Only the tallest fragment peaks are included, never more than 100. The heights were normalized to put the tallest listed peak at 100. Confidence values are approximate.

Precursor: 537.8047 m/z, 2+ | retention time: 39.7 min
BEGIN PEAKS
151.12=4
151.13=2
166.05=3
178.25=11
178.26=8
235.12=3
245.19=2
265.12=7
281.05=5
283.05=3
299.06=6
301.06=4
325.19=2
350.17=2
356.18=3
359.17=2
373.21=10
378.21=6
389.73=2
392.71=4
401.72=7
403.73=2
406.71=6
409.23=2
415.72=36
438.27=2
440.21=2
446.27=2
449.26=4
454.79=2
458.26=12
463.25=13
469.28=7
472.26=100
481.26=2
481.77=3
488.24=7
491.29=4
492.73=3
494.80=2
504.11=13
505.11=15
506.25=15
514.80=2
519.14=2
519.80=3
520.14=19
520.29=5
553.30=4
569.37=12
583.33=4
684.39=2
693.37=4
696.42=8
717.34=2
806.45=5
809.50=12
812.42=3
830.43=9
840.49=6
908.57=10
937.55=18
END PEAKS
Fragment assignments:
245.19	y_2 +LL
569.37	y_5 +PNL
684.39	y_6 +D
840.49	y_7 +R
937.55	y_8 +P
469.28	y_8(2+)
235.12	b_2 +HP
506.25	b_4 +RD
717.34	b_6 +PN
359.17	b_6(2+)
830.43	b_7 +L
415.72	b_7(2+)
472.26	b_8(2+) +L
373.21	b_3-H2O
488.24	b_4-H2O
350.17	b_6-H2O(2+)
812.42	b_7-H2O
406.71	b_7-H2O(2+)
463.25	b_8-H2O(2+)
325.19	int. PNL
438.27	int. PNLL
440.21	int. DPNL
693.37	int. PRDPNL
Candidate sequences:
#1 HPRDPNLLL, very high, 99%
Modifications: none; Bond coverage: 7 of 8; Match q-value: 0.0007; Protein match: Polycomb protein EED (EED, O75530); Taxon: Homo sapiens; Stretches of unproven order: P5-N6
Another precursor seems to contribute: VRNNVIIVM[+15.9949] [z=2] - y_1 166.05, y_2 265.12, y_3 378.21, y_4 491.29, b_5 583.33, b_6 696.42, b_7 809.50, b_8 908.57

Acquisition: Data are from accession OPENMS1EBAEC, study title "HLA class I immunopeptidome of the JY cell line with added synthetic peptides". Species of origin: Homo sapiens. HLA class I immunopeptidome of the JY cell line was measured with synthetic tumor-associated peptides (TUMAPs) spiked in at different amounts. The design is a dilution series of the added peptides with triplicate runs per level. Recorded for this sample: strain: JY cell line. Keep in mind that nobody digested this sample with a protease before measuring it. The experiment used CID for fragmentation.